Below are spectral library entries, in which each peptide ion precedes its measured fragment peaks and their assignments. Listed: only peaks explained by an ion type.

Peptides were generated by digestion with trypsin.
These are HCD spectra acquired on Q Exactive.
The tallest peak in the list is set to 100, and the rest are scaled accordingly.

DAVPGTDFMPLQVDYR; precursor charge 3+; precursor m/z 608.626
127.0866 <4> [int(PG-CO)]
136.0756 <19> [Imm-Y]
155.0813 <15> [int(PG)]
158.0922 <5> [y1-NH3]
159.0763 <35> [a2]
175.1187 <20> [y1]
183.1491 <20> [int(PL-CO)]
187.0711 <57> [b2]
197.1283 <3> [int(VP)]
200.1391 <9> [int(QV-CO)]
211.1437 <9> [int(PL)]
228.1341 <8> [int(QV)]
235.1074 <5> [int(DF-CO)]
238.1181 <6> [int(PGT-H2O)]
256.1289 <16> [int(PGT)]
258.1447 <6> [a3]
263.1023 <3> [int(DF)]
286.1395 <11> [b3]
321.1549 <5> [y2-NH3]
338.1819 <100> [y2]
339.2031 <9> [int(PLQ)]
341.2177 <3> [int(LQV)]
364.1504 <4> [int(TDF)]
371.1555 <46> [int(PGTD)]
445.7393 <6> [y7²⁺]
453.2094 <9> [y3]
518.2242 <19> [int(PGTDF)]
552.2767 <13> [y4]
553.2969 <5> [int(PLQVD)]
649.2648 <15> [int(PGTDFM)]
662.3268 <3> [y5-H2O]
663.3084 <6> [y5-NH3]
680.3350 <29> [y5]
793.4191 <12> [y6]
873.4480 <3> [y7-NH3]
890.4718 <80> [y7]
1021.5114 <10> [y8]
1168.5826 <9> [y9]
1283.6061 <3> [y10]
1441.6794 <3> [y12]
Confidence in the match: very high

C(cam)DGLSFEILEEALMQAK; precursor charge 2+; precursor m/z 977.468
143.1179 <3> [int(GL-CO)]
147.1125 <7> [y1]
171.1127 <3> [int(GL)]
200.1391 <6> [y2-H2O]
201.1233 <7> [y2-NH3]
207.1127 <3> [int(SF-CO)]
217.1366 <6> [int(LM-CO)]
218.1497 <10> [y2]
235.1074 <5> [int(SF)]
240.1339 <5> [int(GLS-H2O)]
243.1335 <8> [int(EI)]
245.1296 <6> [int(LM)]
248.0698 <5> [a2]
258.1443 <7> [int(GLS)]
276.0644 <28> [b2]
277.1165 <4> [int(FE)]
328.1974 <9> [y3-H2O]
329.1818 <10> [y3-NH3]
330.1296 <5> [int(EEA)]
333.0859 <100> [b3]
346.1403 <3> [int(SFE-H2O)]
346.2080 <11> [y3]
364.1508 <3> [int(SFE)]
418.1753 <18> [a4]
443.2123 <8> [int(LEEA)]
446.1697 <7> [b4]
477.2496 <23> [y4]
590.3337 <10> [y5]
661.3671 <10> [y6]
790.4088 <9> [y7]
809.3109 <3> [b7]
919.4507 <19> [y8]
1032.5397 <22> [y9]
1145.6278 <11> [y10]
1274.6628 <10> [y11]
1421.7286 <6> [y12]
1508.7676 <14> [y13]
Confidence in the match: very high

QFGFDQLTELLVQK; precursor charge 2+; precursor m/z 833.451
120.0809 <100> [Imm-F]
129.1023 <28> [y1-H2O]
130.0862 <12> [y1-NH3]
147.1127 <21> [y1]
177.1022 <17> [int(FG-CO)]
197.1282 <6> [int(LT-H2O)]
199.1804 <6> [int(LL-CO)]
205.0969 <12> [int(FG)]
213.0869 <6> [int(TE-H2O)]
215.1388 <8> [int(LT)]
227.1754 <6> [int(LL)]
228.1340 <17> [int(VQ)]
231.0977 <9> [int(TE)]
243.1334 <7> [int(EL)]
244.0927 <13> [int(DQ)]
248.1391 <37> [a2]
257.1604 <23> [y2-H2O]
258.1235 <11> [b2-H2O]
258.1445 <40> [y2-NH3]
259.1073 <16> [b2-NH3]
263.1024 <9> [int(FD)]
275.1710 <25> [y2]
276.1340 <14> [b2]
316.1292 <10> [b3-NH3]
320.1239 <16> [int(GFD)]
326.1705 <9> [int(LTE-H2O)]
333.1556 <12> [b3]
344.1814 <10> [int(LTE)]
374.2396 <25> [y3]
457.2647 <10> [int(LTEL)]
463.1950 <9> [b4-NH3]
487.3237 <23> [y4]
577.2403 <16> [b5-H2O]
578.2220 <11> [b5-NH3]
600.4078 <14> [y5]
729.4490 <10> [y6]
819.3682 <8> [b7-NH3]
824.9382 <12> [prec-NH3²⁺]
830.4971 <22> [y7]
943.5823 <11> [y8]
1048.4684 <11> [b9-H2O]
1161.5590 <9> [b10-H2O]
1186.6683 <10> [y10]
1274.6438 <9> [b11-H2O]
1390.7584 <10> [y12]
Confidence in the match: very high